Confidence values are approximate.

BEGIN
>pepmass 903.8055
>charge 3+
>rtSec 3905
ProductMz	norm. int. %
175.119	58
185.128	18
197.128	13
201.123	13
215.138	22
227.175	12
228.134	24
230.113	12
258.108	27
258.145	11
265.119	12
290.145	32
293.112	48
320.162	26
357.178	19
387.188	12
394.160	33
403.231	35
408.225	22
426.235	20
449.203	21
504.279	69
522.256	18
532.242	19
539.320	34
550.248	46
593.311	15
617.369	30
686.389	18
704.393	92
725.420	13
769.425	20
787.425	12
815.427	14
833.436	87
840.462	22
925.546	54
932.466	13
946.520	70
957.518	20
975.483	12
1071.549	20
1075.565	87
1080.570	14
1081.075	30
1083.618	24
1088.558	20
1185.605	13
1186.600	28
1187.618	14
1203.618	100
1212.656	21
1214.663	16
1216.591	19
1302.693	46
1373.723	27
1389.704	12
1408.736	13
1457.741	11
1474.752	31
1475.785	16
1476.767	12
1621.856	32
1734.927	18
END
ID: GVYETPGGTILFTAVQELESLTLDR
Confidence in the match: very high, 99%
PTMs: none | Molecular formula: C121H193N29O41 | Precursor mass error: +1.4 ppm | Share of listed intensity explained: 79% | Cleavages seen: 18 of 24 | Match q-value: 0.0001 | Precursor neutral mass: 2708.395 Da | Order not shown by the fragments: G1-Y3, P6-I10
Marked peaks:
175.12 y1
197.13 int TI-H2O
201.12 int SL
215.14 int TI
227.18 int IL
228.13 int VQ
230.11 int QE-CO
258.11 int QE
265.12 int YE-CO
290.15 y2
293.11 int YE
320.16 b3
357.18 int VQE
394.16 int YET
403.23 y3
426.24 int PGGTI
449.20 b4
504.28 y4
522.26 a5
532.24 b5-H2O
539.32 int PGGTIL
550.25 b5
593.31 y10-H2O²⁺
617.37 y5
686.39 y6-H2O
704.39 y6
815.43 y7-H2O
833.44 y7
946.52 y8
975.48 b10
1075.57 y9
1080.57 y20²⁺
1081.08 y20²⁺ isotope
1088.56 b11
1185.61 y10-H2O
1186.60 y10-NH3
1203.62 y10
1302.69 y11
1373.72 y12
1389.70 b14-H2O
1457.74 y13-NH3
1474.75 y13
1621.86 y14
1734.93 y15

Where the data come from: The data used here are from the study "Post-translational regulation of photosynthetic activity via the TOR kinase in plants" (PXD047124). The sample material stems from Nicotiana benthamiana. Enzyme: trypsin. Instrument: Q Exactive, HCD.